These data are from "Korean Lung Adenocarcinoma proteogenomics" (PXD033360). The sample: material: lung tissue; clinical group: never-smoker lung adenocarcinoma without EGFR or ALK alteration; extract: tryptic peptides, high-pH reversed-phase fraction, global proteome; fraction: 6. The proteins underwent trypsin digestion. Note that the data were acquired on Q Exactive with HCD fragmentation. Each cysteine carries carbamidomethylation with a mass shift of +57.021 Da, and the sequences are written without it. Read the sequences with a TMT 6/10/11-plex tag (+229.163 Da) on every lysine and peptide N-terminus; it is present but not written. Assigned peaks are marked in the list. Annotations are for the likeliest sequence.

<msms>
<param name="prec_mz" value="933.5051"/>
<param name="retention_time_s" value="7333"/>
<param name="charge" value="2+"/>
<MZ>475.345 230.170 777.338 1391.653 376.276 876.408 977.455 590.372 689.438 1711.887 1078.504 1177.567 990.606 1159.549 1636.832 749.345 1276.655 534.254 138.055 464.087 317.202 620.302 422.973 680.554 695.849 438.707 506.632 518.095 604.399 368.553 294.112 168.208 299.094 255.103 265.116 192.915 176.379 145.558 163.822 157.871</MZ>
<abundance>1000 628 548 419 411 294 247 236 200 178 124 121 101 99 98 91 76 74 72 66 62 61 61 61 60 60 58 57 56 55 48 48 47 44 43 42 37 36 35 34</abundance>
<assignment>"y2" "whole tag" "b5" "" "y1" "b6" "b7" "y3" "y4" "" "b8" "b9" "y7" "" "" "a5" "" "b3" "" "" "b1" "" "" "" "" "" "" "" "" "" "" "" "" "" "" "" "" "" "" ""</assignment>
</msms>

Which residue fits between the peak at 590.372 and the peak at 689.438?
Peak-to-peak difference 99.066; matches valine (V), residue mass 99.068.

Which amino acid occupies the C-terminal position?
Lysine, i.e. K.

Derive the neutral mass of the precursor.
Take the m/z, subtract 1.00728, multiply what remains by 2, and you get 1864.996 Da.

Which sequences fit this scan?
1. SGCNEVTTVVDVK, high

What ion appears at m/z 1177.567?
Assignment for m/z 1177.567: b9, i.e. the first 9 residues (SGCNEVTTV), charge 1+.